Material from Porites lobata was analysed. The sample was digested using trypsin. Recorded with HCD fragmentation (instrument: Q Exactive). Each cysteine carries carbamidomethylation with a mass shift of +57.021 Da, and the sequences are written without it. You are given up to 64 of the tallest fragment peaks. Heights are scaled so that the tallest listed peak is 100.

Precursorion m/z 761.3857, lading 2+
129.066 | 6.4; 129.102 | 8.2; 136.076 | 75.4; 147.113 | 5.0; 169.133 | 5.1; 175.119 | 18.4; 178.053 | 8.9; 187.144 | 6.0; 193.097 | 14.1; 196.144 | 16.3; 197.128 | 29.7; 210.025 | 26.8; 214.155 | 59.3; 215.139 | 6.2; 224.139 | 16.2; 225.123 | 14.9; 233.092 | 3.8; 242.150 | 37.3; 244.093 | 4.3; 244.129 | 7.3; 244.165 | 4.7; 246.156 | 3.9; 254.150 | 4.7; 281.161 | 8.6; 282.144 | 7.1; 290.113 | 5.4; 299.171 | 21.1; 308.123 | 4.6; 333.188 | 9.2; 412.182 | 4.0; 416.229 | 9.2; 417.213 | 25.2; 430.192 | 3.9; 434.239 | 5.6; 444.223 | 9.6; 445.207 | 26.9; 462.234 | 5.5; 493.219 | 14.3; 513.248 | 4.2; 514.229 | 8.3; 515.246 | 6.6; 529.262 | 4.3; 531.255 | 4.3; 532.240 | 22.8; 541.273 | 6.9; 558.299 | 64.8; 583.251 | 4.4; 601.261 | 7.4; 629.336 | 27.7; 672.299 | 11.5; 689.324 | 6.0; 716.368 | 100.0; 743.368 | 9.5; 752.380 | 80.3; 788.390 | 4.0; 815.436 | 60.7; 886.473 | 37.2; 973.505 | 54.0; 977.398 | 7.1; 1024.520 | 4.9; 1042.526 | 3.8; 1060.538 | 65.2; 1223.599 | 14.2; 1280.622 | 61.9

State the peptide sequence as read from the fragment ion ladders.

The precursor sits at m/z 761.3857 with charge 2+, so the neutral mass is 1520.757 Da.

The y series is read from the C-terminus and starts from water plus a proton (19.018):
y1 175.119: +156.101 = R
y2 246.156: +71.037 = A
y3 333.188: +87.032 = S
y5 558.299: +225.111 = a gap consistent with P + Q
y6 629.336: +71.037 = A
y7 716.368: +87.032 = S
y8 815.436: +99.068 = V
y9 886.473: +71.037 = A
y10 973.505: +87.032 = S
y11 1060.538: +87.033 = S
y12 1223.599: +163.061 = Y
y13 1280.622: +57.023 = G
The gap from the last y ion to the whole peptide (MH+) is 241.14, which corresponds to a gap consistent with L/I + Q

The b series goes from the N-terminus, and its starting value is a proton (1.007):
b2 242.150: +241.143 = a gap consistent with L/I + Q
b3 299.171: +57.021 = G
b4 462.234: +163.063 = Y

Partial sequence: [241.143]GYSSAVSA[225.111]SAR.

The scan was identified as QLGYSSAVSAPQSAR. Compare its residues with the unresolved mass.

The gap of 241.143 is QL, calculated 241.143.
The gap of 225.111 is PQ, calculated 225.111.
Whole peptide: calculated 1520.758 Da, measured 1520.757.

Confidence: 0.99
Fragment matches: 175.119: y1, 246.156: y2, 333.188: y3, 558.299: y5, 629.336: y6, 716.368: y7, 815.436: y8, 886.473: y9, 973.505: y10, 1060.538: y11, 1223.599: y12, 1280.622: y13, 242.150: b2, 299.171: b3, 462.234: b4, 541.273: y5-NH3, 1042.526: y11-H2O, 224.139: b2-H2O, 225.123: b2-NH3, 281.161: b3-H2O, 282.144: b3-NH3, 444.223: b4-H2O, 445.207: b4-NH3, 531.255: b5-H2O, 532.240: b5-NH3, 689.324: b7-H2O, 788.390: b8-H2O, 214.155: a2, 434.239: a4, 752.380: p-H2O 2+, 290.113: int(GYS-H2O), 308.123: int(GYS), 136.076: imm(Y)